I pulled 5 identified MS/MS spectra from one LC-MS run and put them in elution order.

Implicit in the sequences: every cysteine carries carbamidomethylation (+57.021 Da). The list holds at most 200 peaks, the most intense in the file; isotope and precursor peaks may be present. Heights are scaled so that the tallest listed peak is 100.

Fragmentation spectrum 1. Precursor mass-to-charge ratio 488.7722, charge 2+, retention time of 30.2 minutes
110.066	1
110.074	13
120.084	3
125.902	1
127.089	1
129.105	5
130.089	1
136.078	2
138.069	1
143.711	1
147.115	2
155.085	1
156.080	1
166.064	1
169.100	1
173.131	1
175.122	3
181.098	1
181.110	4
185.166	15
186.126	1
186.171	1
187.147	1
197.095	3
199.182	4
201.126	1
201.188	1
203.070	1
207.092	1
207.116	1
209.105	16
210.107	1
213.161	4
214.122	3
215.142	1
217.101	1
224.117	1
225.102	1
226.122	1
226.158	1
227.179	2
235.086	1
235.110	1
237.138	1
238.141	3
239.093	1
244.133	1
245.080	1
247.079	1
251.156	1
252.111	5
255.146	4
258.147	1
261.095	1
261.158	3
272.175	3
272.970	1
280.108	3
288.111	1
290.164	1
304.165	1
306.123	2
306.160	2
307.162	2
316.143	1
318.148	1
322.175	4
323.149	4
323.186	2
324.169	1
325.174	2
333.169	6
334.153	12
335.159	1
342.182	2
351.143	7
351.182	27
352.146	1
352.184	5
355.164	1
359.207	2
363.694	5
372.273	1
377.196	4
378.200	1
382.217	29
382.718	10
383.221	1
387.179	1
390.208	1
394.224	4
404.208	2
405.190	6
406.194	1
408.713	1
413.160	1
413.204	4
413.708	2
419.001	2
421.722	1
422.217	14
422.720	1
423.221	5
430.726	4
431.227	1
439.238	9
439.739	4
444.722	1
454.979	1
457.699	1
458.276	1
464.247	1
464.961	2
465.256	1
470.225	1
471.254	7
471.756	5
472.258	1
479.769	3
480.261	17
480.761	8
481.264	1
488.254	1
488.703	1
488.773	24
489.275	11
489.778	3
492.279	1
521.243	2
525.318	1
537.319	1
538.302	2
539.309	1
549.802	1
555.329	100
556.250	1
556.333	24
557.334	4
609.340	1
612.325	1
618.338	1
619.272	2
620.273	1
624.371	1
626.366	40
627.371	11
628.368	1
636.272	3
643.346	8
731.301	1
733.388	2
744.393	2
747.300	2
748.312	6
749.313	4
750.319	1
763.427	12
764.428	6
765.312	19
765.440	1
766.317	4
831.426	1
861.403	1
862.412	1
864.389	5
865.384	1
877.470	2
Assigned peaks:
mz,ion
110.074,immonium H
169.100,int(AP)
175.122,y1
181.110,int(HA-CO)
186.126,a2
197.095,b2-NH3
209.105,int(HA)
210.107,int(HA) 13C
214.122,b2
224.117,int(NH-CO)
252.111,int(NH)
255.146,y2-NH3
272.175,y2
306.160,int(HAP)
323.149,int(NHA)
323.186,a3
333.169,b3-H2O
334.153,b3-NH3
335.159,b3-NH3 13C
342.182,y3-NH3
351.182,b3
352.184,b3 13C
359.207,y3
382.217,y7^2+
382.718,y7^2+ 13C
383.221,y7^2+ 13C2
394.224,a4
404.208,b4-H2O
405.190,b4-NH3
406.194,b4-NH3 13C
422.217,b4
423.221,b4 13C
430.726,y8-NH3^2+
431.227,y8-NH3^2+ 13C
439.238,y8^2+
439.739,y8^2+ 13C
458.276,y4
479.769,p-H2O^2+
480.261,p-NH3^2+
480.761,p-NH3^2+ 13C
481.264,p-NH3^2+ 13C2
488.773,p^2+
489.275,p^2+ 13C
489.778,p^2+ 13C2
537.319,y5-H2O
538.302,y5-NH3
539.309,y5-NH3 13C
555.329,y5
556.333,y5 13C
557.334,y5 13C2
609.340,y6-NH3
618.338,b6
626.366,y6
627.371,y6 13C
763.427,y7
764.428,y7 13C
877.470,y8
Peptide candidates:
#1 VNHAPVSPR (prob. 0.99)
Mass error: +4.9 ppm

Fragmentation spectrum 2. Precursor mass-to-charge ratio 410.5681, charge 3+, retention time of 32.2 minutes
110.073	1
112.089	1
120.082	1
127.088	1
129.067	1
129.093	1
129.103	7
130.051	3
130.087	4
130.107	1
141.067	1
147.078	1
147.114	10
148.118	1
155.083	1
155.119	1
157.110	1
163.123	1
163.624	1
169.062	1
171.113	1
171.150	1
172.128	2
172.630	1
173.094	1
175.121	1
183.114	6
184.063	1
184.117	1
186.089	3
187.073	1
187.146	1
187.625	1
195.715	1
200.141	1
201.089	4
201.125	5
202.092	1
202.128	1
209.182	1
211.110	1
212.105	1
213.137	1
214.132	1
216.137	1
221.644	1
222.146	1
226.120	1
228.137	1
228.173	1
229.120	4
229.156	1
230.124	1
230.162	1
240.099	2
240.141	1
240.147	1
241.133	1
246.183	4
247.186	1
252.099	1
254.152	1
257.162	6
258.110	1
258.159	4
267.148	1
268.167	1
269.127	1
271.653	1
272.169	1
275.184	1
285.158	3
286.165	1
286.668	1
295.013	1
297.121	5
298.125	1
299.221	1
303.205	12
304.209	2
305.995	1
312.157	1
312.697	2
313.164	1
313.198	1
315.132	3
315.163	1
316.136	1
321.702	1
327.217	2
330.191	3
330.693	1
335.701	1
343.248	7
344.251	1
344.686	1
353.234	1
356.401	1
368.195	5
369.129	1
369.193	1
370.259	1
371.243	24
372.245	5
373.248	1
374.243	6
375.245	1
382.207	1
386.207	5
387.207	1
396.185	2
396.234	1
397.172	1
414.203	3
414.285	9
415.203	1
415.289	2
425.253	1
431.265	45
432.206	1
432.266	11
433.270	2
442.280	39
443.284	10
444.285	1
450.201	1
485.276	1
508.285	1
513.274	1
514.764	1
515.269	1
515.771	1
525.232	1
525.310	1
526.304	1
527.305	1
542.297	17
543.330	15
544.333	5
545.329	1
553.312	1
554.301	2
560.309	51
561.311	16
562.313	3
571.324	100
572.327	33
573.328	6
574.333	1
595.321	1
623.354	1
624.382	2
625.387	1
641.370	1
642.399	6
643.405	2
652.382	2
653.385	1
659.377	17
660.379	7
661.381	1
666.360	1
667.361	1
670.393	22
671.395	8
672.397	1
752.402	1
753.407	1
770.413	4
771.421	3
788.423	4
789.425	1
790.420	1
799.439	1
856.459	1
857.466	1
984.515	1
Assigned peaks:
mz,ion
112.089,immonium R-NH3
129.067,int(GA)
129.103,y1-H2O
130.087,y1-NH3
130.107,y1-H2O 13C
147.114,y1
148.118,y1 13C
169.062,int(EG-H2O)
173.094,int(AE-CO)
186.089,int(GAG)
187.073,int(EG)
187.625,y4^2+
201.089,int(AE)
201.125,int(EV-CO)
202.092,int(AE) 13C
202.128,int(EV-CO) 13C
211.110,int(EV-H2O)
216.137,y5^2+
221.644,b4^2+
222.146,b4^2+ 13C
228.137,int(AGV)
228.173,y2-H2O
229.120,int(EV)
229.156,y2-NH3
230.124,int(EV) 13C
230.162,a2
240.099,int(EGA-H2O)
240.147,b2-H2O
241.133,b2-NH3
246.183,y2
247.186,y2 13C
258.110,int(EGA)
258.159,b2
271.653,y6-H2O^2+
285.158,int(GAGV)
286.165,int(GAGV) 13C
303.205,y3
304.209,y3 13C
315.132,int(EGAG)
316.136,int(EGAG) 13C
330.191,y7^2+
330.693,y7^2+ 13C
335.701,b6^2+
343.248,a3
344.251,a3 13C
353.234,b3-H2O
371.243,b3
372.245,b3 13C
373.248,b3 13C2
374.243,y4
375.245,y4 13C
414.285,a4
415.289,a4 13C
425.253,b4-NH3
431.265,y5
432.266,y5 13C
433.270,y5 13C2
442.280,b4
443.284,b4 13C
444.285,b4 13C2
542.297,b11^2+
543.330,a5
544.333,a5 13C
553.312,b5-H2O
554.301,b5-NH3
560.309,y6
561.311,y6 13C
562.313,y6 13C2
571.324,b5
572.327,b5 13C
573.328,b5 13C2
574.333,b5 13C3
641.370,y7-H2O
642.399,a6
643.405,a6 13C
652.382,b6-H2O
653.385,b6-H2O 13C
659.377,y7
660.379,y7 13C
661.381,y7 13C2
670.393,b6
671.395,b6 13C
672.397,b6 13C2
770.413,y8-H2O
771.421,y8-H2O 13C
788.423,y8
789.425,y8 13C
799.439,b7
856.459,b8
857.466,b8 13C
984.515,b10
Peptide candidates:
#1 RTIAEVEGAGVK (prob. 0.99)
Mass error: +4.0 ppm

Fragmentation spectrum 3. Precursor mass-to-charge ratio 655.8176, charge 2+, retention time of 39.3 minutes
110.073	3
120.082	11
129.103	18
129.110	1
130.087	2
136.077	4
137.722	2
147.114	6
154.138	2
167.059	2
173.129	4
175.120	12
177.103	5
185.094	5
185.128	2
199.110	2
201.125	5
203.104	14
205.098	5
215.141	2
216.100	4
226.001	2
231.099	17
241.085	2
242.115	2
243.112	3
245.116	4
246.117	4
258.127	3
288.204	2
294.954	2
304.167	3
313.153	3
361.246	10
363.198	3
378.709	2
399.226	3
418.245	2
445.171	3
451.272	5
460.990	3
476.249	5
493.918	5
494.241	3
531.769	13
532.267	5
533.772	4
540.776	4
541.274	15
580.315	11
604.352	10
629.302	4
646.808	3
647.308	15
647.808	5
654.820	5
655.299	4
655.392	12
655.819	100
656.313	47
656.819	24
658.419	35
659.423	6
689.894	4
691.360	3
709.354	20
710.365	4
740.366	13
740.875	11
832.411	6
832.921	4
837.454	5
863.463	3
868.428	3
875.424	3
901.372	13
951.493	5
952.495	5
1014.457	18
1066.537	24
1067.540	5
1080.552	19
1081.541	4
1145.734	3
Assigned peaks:
mz,ion
136.077,immonium Y
175.120,y1
203.104,a2
231.099,b2
288.204,y2
451.272,y3
476.249,y7^2+
531.769,y8-H2O^2+
532.267,y8-H2O^2+ 13C
540.776,y8^2+
580.315,y4
646.808,p-H2O^2+
647.308,p-NH3^2+
647.808,p-NH3^2+ 13C
655.819,p^2+
709.354,y5
837.454,y6
951.493,y7
952.495,y7 13C
1080.552,y8
Peptide candidates:
#1 TEENKEEYIR (prob. 0.99)
Mass error: +4.3 ppm

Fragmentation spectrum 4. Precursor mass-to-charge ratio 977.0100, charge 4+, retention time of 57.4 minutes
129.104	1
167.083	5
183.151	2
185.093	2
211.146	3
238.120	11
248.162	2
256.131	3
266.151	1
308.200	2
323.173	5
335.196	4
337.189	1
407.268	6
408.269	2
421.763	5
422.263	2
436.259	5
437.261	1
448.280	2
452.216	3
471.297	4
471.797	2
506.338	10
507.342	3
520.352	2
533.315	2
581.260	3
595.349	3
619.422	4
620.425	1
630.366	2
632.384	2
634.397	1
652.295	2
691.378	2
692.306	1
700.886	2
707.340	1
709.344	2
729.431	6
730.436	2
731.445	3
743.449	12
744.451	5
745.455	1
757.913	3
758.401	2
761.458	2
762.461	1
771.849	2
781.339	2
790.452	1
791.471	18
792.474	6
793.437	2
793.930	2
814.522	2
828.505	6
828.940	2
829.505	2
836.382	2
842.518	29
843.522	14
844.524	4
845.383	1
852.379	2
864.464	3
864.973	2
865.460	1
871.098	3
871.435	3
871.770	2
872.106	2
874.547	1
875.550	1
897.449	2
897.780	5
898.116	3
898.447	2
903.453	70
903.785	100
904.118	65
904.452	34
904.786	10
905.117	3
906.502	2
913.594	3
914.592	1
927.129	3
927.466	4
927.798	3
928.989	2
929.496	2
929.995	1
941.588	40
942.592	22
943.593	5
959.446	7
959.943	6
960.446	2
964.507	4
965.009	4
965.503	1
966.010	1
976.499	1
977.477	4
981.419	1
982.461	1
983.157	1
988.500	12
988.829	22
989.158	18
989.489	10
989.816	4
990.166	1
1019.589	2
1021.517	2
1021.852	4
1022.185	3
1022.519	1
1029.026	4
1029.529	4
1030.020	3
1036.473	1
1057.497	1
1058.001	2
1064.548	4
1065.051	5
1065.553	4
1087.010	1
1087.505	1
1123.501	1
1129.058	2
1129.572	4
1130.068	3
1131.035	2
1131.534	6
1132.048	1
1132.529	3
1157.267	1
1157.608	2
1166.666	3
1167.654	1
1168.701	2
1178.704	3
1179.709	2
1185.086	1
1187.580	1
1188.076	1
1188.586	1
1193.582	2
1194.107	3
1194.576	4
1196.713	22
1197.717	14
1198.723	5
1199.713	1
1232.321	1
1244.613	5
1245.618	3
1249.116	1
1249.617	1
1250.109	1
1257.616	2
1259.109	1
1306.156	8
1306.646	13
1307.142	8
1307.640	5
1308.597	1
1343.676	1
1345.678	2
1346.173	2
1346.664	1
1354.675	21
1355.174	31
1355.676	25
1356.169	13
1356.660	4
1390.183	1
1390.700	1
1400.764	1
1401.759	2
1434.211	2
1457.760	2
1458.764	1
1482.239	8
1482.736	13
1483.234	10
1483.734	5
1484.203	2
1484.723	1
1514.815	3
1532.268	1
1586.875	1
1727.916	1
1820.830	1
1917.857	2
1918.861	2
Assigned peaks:
mz,ion
129.104,y1-H2O
167.083,int(PS-H2O)
183.151,a2
185.093,int(PS)
211.146,b2
238.120,int(PSA-H2O)
248.162,y2
256.131,int(PSA)
266.151,int(APP)
308.200,b3
323.173,int(PPQ)
335.196,y3
407.268,int(PPLV)
408.269,int(PPLV) 13C
436.259,b5
437.261,b5 13C
448.280,y4
452.216,int(PPQE)
506.338,int(PPLVV)
507.342,int(PPLVV) 13C
533.315,b6
581.260,int(PPQEE)
595.349,y5
630.366,b7
652.295,int(PPQEEA)
700.886,y12^2+
743.449,b8
744.451,b8 13C
745.455,b8 13C2
757.913,y14^2+
791.471,y7
792.474,y7 13C
793.437,y15^2+
814.522,a9
828.940,y16^2+
842.518,b9
843.522,b9 13C
844.524,b9 13C2
864.464,y17^2+
864.973,y17^2+ 13C
871.098,y25^3+
871.435,y25^3+ 13C
871.770,y25^3+ 13C2
872.106,y25^3+ 13C3
903.453,y26^3+
903.785,y26^3+ 13C
904.118,y26^3+ 13C2
904.452,y26^3+ 13C3
906.502,y8
913.594,a10
914.592,a10 13C
927.129,y27^3+
927.466,y27^3+ 13C
927.798,y27^3+ 13C2
928.989,y18^2+
929.496,y18^2+ 13C
929.995,y18^2+ 13C2
941.588,b10
942.592,b10 13C
943.593,b10 13C2
964.507,y19^2+
965.009,y19^2+ 13C
965.503,y19^2+ 13C2
966.010,y19^2+ 13C3
988.500,y29^3+
988.829,y29^3+ 13C
989.158,y29^3+ 13C2
989.489,y29^3+ 13C3
1019.589,y9
1021.517,y30^3+
1021.852,y30^3+ 13C
1022.185,y30^3+ 13C2
1022.519,y30^3+ 13C3
1029.026,y20^2+
1029.529,y20^2+ 13C
1064.548,y21^2+
1065.051,y21^2+ 13C
1065.553,y21^2+ 13C2
1129.058,y22^2+
1166.666,y10
1178.704,b13-H2O
1179.709,b13-H2O 13C
1185.086,y23-NH3^2+
1193.582,y23^2+
1196.713,b13
1197.717,b13 13C
1198.723,b13 13C2
1249.116,y24-NH3^2+
1249.617,y24-NH3^2+ 13C
1250.109,y24-NH3^2+ 13C2
1257.616,y24^2+
1306.156,y25^2+
1306.646,y25^2+ 13C
1307.142,y25^2+ 13C2
1307.640,y25^2+ 13C3
1345.678,y26-H2O^2+
1346.173,y26-H2O^2+ 13C
1346.664,y26-H2O^2+ 13C2
1354.675,y26^2+
1355.174,y26^2+ 13C
1355.676,y26^2+ 13C2
1356.169,y26^2+ 13C3
1390.183,y27^2+
1400.764,y12
1401.759,y12 13C
1482.239,y29^2+
1482.736,y29^2+ 13C
1483.234,y29^2+ 13C2
1483.734,y29^2+ 13C3
1514.815,y14
1727.916,y17
Peptide candidates:
#1 LPPGAPPLVVPSAPPQEEAEAEAAAGGPHFLDPVFLSTK selected as M+1 (prob. 0.90)

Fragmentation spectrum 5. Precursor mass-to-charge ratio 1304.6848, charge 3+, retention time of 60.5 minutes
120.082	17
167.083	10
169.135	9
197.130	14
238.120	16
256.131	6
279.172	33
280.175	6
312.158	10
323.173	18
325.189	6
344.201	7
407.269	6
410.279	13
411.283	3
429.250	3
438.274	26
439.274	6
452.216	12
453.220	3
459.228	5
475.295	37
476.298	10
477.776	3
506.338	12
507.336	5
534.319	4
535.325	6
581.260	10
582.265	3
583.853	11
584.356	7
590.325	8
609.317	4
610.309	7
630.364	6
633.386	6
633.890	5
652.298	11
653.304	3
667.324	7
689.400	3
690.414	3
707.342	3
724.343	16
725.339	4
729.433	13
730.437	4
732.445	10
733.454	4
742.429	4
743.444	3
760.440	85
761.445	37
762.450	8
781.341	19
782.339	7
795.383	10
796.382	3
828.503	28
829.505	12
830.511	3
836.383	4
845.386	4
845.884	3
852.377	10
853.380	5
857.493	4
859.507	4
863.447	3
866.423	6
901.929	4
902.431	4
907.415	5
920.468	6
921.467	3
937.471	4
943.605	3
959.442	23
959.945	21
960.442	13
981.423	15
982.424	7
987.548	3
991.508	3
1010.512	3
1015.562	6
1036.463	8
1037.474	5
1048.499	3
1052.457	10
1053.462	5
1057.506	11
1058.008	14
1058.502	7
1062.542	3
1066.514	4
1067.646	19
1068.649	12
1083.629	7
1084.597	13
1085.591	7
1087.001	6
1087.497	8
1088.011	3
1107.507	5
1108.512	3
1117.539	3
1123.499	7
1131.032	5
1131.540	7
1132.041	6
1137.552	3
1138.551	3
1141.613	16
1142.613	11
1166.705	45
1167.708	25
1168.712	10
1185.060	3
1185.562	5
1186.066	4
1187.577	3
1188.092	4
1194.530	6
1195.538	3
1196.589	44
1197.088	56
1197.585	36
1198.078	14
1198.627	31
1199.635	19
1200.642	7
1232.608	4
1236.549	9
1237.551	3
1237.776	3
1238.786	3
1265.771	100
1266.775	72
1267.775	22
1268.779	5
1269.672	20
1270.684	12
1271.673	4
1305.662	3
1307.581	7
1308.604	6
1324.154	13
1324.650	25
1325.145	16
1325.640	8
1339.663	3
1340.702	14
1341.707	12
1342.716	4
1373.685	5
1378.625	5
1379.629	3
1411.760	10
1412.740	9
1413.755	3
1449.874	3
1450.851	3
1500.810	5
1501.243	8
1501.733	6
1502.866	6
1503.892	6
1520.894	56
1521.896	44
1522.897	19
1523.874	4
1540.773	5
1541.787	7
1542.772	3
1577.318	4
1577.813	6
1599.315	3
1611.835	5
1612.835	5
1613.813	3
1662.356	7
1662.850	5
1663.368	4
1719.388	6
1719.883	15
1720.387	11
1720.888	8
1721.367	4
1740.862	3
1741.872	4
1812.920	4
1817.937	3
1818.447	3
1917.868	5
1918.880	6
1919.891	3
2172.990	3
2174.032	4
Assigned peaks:
mz,ion
120.082,immonium F
169.135,int(VP-CO)
197.130,int(VP)
238.120,int(PSA-H2O)
256.131,int(PSA)
279.172,y2
280.175,y2 13C
312.158,int(DPV)
323.173,int(PPQ)
325.189,b4
344.201,int(PVF)
407.269,int(PPLV)
410.279,a5
411.283,a5 13C
438.274,b5
439.274,b5 13C
452.216,int(PPQE)
453.220,int(PPQE) 13C
459.228,int(DPVF)
475.295,y4
476.298,y4 13C
506.338,int(PPLVV)
507.336,a6
535.325,b6
581.260,int(PPQEE)
582.265,int(PPQEE) 13C
590.325,y5
652.298,int(PPQEEA)
653.304,int(PPQEEA) 13C
689.400,b8
732.445,a9
733.454,a9 13C
742.429,b9-H2O
760.440,b9
761.445,b9 13C
762.450,b9 13C2
829.505,a10
830.511,a10 13C
857.493,b10
987.548,y8
1067.646,b12
1068.649,b12 13C
1084.597,y9
1085.591,y9 13C
1141.613,y10
1142.613,y10 13C
1166.705,b13
1167.708,b13 13C
1168.712,b13 13C2
1187.577,y23-H2O^2+
1196.589,y23^2+
1197.088,y23^2+ 13C
1197.585,y23^2+ 13C2
1198.078,y23^2+ 13C3
1198.627,y11
1199.635,y11 13C
1200.642,y11 13C2
1237.776,a14
1238.786,a14 13C
1265.771,b14
1266.775,b14 13C
1267.775,b14 13C2
1268.779,b14 13C3
1269.672,y12
1270.684,y12 13C
1324.154,y26^2+
1324.650,y26^2+ 13C
1325.145,y26^2+ 13C2
1325.640,y26^2+ 13C3
1340.702,y13
1341.707,y13 13C
1342.716,y13 13C2
1373.685,y27^2+
1411.760,y14
1449.874,b16
1502.866,b17-H2O
1520.894,b17
1521.896,b17 13C
1522.897,b17 13C2
1540.773,y15
1541.787,y15 13C
1611.835,y16
1612.835,y16 13C
1719.388,b36^2+
1719.883,b36^2+ 13C
1720.387,b36^2+ 13C2
1720.888,b36^2+ 13C3
1740.862,y17
1741.872,y17 13C
Peptide candidates:
#1 PGLGLPPGAPPLVVPSAPPQEEAEAEAAAGGPHFLDPVFL (prob. 0.99)
Mass error: +4.6 ppm

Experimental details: The sample derives from Homo sapiens. The technique used to fragment the peptides was HCD.